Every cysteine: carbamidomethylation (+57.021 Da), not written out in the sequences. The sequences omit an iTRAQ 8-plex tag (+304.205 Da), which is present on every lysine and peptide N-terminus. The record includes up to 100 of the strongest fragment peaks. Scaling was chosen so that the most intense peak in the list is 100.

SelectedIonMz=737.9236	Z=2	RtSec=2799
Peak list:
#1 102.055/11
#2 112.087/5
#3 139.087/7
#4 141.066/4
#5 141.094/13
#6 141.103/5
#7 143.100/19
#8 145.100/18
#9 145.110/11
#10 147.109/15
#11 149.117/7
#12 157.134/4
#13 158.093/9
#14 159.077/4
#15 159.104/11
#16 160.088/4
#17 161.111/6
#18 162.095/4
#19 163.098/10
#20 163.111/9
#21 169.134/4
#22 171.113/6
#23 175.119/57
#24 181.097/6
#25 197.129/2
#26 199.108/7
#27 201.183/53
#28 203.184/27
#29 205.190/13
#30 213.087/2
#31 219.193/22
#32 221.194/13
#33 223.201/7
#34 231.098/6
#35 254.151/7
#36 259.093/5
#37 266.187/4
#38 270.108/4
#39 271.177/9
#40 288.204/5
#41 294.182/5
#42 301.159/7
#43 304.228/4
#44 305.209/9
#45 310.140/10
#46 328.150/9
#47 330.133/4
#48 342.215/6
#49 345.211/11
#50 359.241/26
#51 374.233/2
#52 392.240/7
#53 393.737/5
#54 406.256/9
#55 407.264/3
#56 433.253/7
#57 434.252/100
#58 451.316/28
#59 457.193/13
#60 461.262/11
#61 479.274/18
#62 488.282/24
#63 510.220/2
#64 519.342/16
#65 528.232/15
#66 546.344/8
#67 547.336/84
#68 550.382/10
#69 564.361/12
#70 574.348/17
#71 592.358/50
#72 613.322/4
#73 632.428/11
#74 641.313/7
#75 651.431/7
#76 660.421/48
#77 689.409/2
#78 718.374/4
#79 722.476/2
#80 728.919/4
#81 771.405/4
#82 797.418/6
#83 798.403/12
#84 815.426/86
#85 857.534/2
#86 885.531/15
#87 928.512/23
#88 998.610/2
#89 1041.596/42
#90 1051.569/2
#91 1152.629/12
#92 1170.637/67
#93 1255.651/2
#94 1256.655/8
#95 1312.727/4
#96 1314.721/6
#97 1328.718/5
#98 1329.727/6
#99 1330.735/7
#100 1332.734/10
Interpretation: ELIPTEEALR (confident)
Modifications: only the fixed ones; Error: -1.3 ppm; Share of listed intensity explained: 50%; Bonds covered: 8 of 9; Protein match: Plectin (PLEC, Q15149); Protein positions: 3926-3935; Organism: Homo sapiens; Precursor neutral mass: 1473.833 Da; Residues the ladder does not order: T5-E6
What each peak is: 102.055 immonium E, 112.087 immonium R-NH3, 158.093 y_1-NH3, 171.113 PT-CO internal, 175.119 y_1, 181.097 PT-H2O internal, 199.108 PT internal, 213.087 TE-H2O internal, 231.098 TE internal, 259.093 EE internal, 271.177 y_2-NH3, 288.204 y_2, 310.140 PTE-H2O internal, 328.150 PTE internal, 330.133 EEA internal, 342.215 y_3-NH3, 359.241 y_3, 406.256 a_1, 434.252 b_1, 457.193 PTEE internal, 488.282 y_4, 519.342 a_2, 528.232 PTEEA internal, 547.336 b_2, 632.428 a_3, 641.313 PTEEAL internal, 660.421 b_3, 718.374 y_6, 728.919 precursor-H2O++, 797.418 y_7-H2O, 798.403 y_7-NH3, 815.426 y_7, 928.512 y_8, 1041.596 y_9
Looks chimeric with: SSLPPVLGTESDATVK, charge 3, m/z 737.09; its peaks: 451.316 y_1, 479.274 b_2, 592.358 b_3, 651.431 y_3, 689.409 b_4, 722.476 y_4, 885.531 b_6

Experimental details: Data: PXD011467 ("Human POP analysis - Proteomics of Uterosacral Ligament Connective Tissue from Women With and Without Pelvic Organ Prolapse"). The sample analysed here came from Homo sapiens. Recorded for this sample: material: uterosacral ligament connective tissue. Proteolysis: trypsin. Instrument for these spectra: Q Exactive.